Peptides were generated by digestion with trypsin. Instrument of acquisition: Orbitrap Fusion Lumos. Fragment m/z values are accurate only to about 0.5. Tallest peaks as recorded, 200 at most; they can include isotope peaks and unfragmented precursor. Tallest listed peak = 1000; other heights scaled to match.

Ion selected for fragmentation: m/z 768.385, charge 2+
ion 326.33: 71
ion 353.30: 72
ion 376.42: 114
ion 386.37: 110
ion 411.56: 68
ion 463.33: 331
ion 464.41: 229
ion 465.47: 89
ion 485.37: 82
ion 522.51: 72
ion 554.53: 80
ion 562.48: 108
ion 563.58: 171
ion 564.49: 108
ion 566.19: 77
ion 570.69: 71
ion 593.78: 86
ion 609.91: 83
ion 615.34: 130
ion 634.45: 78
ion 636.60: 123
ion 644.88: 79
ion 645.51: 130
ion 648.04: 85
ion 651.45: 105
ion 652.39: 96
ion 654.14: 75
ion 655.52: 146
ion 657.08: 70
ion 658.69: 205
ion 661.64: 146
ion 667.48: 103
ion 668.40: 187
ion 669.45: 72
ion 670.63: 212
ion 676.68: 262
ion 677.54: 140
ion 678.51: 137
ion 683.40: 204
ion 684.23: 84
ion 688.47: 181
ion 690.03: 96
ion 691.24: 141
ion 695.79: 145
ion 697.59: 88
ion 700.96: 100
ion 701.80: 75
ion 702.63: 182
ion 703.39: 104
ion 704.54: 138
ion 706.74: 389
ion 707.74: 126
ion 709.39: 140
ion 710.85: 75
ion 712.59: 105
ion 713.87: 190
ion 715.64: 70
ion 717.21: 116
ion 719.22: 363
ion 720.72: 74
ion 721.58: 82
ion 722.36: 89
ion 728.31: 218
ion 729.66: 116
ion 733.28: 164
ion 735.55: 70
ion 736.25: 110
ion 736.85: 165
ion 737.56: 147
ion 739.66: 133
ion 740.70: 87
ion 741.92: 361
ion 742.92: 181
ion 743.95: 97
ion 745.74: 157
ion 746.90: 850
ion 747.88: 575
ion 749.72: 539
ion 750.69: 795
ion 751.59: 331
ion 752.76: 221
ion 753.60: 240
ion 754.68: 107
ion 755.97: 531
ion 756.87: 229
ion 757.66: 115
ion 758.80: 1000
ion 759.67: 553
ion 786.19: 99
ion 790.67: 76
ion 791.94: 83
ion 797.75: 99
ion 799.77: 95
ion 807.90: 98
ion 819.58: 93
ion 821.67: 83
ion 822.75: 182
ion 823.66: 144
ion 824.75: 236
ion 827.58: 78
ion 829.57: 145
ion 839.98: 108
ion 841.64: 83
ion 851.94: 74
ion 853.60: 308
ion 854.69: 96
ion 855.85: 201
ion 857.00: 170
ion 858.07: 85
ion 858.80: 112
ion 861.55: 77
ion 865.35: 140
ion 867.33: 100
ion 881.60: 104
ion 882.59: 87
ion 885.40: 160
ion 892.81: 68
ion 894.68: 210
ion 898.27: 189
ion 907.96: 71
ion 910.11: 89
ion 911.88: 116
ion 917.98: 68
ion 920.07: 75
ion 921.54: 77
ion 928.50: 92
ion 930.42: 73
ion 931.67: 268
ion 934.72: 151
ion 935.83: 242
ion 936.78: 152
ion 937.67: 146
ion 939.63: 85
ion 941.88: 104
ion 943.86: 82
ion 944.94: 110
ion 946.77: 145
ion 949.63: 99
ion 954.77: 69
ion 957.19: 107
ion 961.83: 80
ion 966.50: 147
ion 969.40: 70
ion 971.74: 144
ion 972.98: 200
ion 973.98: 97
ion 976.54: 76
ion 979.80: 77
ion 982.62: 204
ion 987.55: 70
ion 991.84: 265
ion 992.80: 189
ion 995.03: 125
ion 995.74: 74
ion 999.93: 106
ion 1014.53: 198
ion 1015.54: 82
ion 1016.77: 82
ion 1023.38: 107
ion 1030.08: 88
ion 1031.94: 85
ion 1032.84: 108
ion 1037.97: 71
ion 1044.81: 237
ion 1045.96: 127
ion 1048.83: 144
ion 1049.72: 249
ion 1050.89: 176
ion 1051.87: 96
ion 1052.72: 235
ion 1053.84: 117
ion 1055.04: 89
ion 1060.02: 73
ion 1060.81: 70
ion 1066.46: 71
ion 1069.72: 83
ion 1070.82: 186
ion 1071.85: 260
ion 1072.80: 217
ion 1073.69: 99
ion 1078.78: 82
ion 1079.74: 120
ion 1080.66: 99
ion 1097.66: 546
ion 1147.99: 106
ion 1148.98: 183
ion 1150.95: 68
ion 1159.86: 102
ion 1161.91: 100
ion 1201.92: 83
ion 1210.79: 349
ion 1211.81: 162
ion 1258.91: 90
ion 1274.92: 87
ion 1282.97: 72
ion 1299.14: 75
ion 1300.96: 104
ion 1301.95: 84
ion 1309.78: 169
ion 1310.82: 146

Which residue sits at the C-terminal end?
Arginine, symbol R.

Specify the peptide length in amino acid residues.
Residue count: 13.

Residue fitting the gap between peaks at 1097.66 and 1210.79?
Taking the difference yields 113.13, in agreement with leucine or isoleucine (L/I), residue mass 113.08.

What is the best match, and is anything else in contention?
ILVLDESDEM[Oxidation]LSR
Chance of being right: 0.99

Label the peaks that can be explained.
- y4, 522.51
- y5, 651.45
- y7, 853.60
- y8, 982.62
- y9, 1097.66
- y10, 1210.79
- y11, 1309.78
- b3, 326.33
- b5, 554.53
- b9, 1014.53
- b11, 1274.92
- y5-NH3, 634.45
- a4, 411.56
- y7 13C, 854.69
- b9 13C, 1015.54
- y10 13C, 1211.81
- y11 13C, 1310.82

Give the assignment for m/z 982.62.
For m/z 982.62, the assignment is y8: the last 8 residues (ESDEMLSR), charge 1+.

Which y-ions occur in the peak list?
y4, y5, y7, y8, y9, y10 and y11.